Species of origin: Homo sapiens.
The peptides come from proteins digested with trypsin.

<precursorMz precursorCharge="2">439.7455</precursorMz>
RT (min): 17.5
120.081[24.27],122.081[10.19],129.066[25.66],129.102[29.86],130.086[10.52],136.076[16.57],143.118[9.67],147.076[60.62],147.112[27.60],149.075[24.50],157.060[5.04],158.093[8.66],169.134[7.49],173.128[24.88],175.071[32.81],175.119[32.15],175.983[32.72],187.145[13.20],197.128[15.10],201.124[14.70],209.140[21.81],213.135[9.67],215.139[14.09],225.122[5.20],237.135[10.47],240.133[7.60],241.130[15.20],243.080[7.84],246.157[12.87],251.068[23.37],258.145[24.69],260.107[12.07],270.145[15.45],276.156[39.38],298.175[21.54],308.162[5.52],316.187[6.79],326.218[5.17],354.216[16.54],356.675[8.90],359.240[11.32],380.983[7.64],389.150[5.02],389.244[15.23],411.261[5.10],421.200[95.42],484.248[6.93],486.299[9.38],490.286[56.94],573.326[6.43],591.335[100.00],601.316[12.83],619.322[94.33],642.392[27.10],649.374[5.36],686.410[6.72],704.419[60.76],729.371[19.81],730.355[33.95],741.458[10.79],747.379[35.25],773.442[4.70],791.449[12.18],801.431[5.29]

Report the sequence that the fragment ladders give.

Given a precursor m/z of 439.7455 and a charge of 2+, the neutral mass equals 877.476 Da.

y ions: C-terminus first, starting mass water plus a proton (19.018):
y1 147.112: +128.094 = K
y2 276.156: +129.044 = E
y3 389.244: +113.088 = L/I
y4 490.286: +101.042 = T
y5 591.335: +101.049 = T
y6 704.419: +113.084 = L/I
y7 791.449: +87.030 = S
Spacing between the final y ion and MH+: 87.03 = S

Calculated mass 877.476 Da; matched peptide SSLTTIEK. Note that the steps do not separate L from I.

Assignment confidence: high
Peak labels: y5 (591.335); y6 (704.419); a2 (147.076); y4 (490.286); y2 (276.156); b2 (175.071); y1-18 (129.102); y1 (147.112); y2-18 (258.145); LTT-18 internal (298.175); b3-18 (270.145); y3 (389.244); y7 (791.449); y1-17 (130.086); y4-17^2 (237.135); LTT internal (316.187); y6-18 (686.410); y5-18 (573.326); b2-18 (157.060); y7-18 (773.442)
Apparently also in the isolation window: MQEMIAR, 2+, precursor 439.72. Ions: y1 (175.119); y2 (246.157); b2 (260.107); y3 (359.240); b3 (389.150); y5 (619.322); y6 (747.379)